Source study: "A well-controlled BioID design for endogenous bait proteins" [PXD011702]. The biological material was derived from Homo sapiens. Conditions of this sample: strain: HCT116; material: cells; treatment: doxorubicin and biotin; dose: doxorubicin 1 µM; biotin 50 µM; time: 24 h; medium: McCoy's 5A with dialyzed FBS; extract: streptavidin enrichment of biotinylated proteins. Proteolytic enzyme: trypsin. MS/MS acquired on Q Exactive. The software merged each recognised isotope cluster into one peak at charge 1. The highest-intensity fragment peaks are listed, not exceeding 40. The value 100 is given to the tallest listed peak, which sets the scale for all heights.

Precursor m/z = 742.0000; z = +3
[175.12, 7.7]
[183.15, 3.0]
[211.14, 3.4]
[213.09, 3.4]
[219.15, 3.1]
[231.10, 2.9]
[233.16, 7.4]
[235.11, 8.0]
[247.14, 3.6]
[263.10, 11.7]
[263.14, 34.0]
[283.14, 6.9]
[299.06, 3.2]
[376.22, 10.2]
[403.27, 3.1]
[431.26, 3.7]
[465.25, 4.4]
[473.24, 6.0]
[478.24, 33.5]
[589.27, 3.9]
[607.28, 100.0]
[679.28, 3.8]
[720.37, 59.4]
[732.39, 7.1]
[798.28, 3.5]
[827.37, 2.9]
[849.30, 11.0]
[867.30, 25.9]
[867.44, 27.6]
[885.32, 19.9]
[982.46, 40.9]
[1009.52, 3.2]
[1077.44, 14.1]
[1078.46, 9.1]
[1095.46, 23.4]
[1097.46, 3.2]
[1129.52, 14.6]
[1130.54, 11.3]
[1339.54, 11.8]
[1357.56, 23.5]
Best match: ETEDGHESPLFDFIESCLR
Certainty: 99%
Mods: none
Molecular formula: C96H142N24O35S
Calculated monoisotopic mass: 2222.9790 Da
Intensity explained: 75%
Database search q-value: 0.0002
Neutral mass: 2222.978 Da
Interpreted peaks: [(175.12, "y1+"), (183.15, "int. PL-CO"), (211.14, "int. PL"), (213.09, "b2-H2O+"), (231.10, "b2+"), (235.11, "int. FD-CO"), (263.10, "int. FD"), (473.24, "int. PLFD"), (478.24, "y4+"), (589.27, "y5-H2O+"), (607.28, "y5+"), (679.28, "b12++"), (720.37, "y6+"), (798.28, "b7+"), (867.30, "b8-H2O+"), (867.44, "y7+"), (885.32, "b8+"), (982.46, "y8+"), (1077.44, "b10-H2O+"), (1095.46, "b10+"), (1339.54, "b12-H2O+"), (1357.56, "b12+")]